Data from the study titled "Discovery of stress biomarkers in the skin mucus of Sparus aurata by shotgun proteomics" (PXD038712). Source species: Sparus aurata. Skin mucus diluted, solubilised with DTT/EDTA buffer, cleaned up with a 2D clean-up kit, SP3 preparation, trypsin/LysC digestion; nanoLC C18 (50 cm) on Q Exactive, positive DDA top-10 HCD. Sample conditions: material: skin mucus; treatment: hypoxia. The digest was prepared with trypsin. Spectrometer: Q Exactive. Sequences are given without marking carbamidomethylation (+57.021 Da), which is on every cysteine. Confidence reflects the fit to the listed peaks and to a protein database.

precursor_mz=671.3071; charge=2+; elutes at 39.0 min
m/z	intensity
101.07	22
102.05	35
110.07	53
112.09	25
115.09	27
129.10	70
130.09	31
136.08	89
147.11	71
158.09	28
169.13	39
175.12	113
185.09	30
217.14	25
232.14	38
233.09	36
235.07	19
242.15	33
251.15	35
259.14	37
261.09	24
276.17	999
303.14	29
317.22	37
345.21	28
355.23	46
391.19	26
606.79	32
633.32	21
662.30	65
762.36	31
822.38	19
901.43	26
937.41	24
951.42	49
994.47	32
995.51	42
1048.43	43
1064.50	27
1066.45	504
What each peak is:
  175.12 y1
  276.17 y2
  391.19 y3
  633.32 y5
  762.36 y6
  606.79 y9^2
  261.09 b2
  822.38 b6
  951.42 b7
  1066.45 b8
  158.09 y1-NH3
  259.14 y2-NH3
  901.43 y7-NH3
  1064.50 y8-NH3
  1048.43 b8-H2O
  102.05 a1
  233.09 a2
  662.30 precursor-H2O^2
  112.09 imm. R-NH3
  136.08 imm. Y
Match: EMYRELEDTR
Confidence: 0.99
Formula: C55H88N16O21S
Precursor mass error: -2.5 ppm
Share of listed intensity explained: 75%
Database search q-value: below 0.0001
From protein: Myosin-9 (MYH9, A0A671YF00)
Location: 1661-1670
Species: Sparus aurata